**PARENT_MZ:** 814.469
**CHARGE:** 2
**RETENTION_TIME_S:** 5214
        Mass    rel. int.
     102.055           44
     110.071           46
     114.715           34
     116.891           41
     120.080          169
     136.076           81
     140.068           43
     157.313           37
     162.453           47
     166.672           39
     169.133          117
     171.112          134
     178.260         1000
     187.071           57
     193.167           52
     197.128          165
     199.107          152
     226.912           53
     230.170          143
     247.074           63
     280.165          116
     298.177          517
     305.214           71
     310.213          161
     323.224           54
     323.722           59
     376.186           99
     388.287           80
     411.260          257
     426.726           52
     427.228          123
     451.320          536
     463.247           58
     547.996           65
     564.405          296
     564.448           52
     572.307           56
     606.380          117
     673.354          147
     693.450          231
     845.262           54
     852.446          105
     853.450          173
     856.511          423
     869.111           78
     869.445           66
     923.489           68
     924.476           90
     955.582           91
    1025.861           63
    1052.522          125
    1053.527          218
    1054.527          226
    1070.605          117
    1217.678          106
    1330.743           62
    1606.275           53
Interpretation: TPVLFDVYEIK[TMTpro] [0.99]
PTMs: a TMTpro tag on K11
Calculated monoisotopic mass: 1626.9194 Da
Bond coverage: 9 of 10
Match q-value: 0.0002
Protein match: Annexin A11 (Anxa11, P97384)
Position in protein: 270-280
Protein's organism: Mus musculus
Precursor neutral mass: 1626.923 Da
Order taken from the database: T1-P2
Peak identities:
102.06 → immonium E
120.08 → immonium F
136.08 → immonium Y
169.13 → int(PV-28)
171.11 → a2
197.13 → int(PV)
199.11 → b2
280.17 → b3-18
298.18 → b3
305.21 → intact tag
310.21 → int(PVL)
376.19 → int(LFD)
411.26 → b4
451.32 → y1
564.41 → y2
572.31 → int(PVLFD)
673.35 → b6
693.45 → y3
856.51 → y4
955.58 → y5
1070.61 → y6
1217.68 → y7
1330.74 → y8

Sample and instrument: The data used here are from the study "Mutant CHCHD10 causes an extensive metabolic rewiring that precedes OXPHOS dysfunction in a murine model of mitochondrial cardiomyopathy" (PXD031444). The biological material was derived from Mus musculus. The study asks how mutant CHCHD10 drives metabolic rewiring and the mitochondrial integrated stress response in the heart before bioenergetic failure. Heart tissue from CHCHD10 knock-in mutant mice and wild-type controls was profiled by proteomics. Conditions of this sample: material: heart. Proteins were proteolysed with trypsin. These are HCD spectra acquired on Orbitrap Fusion Lumos.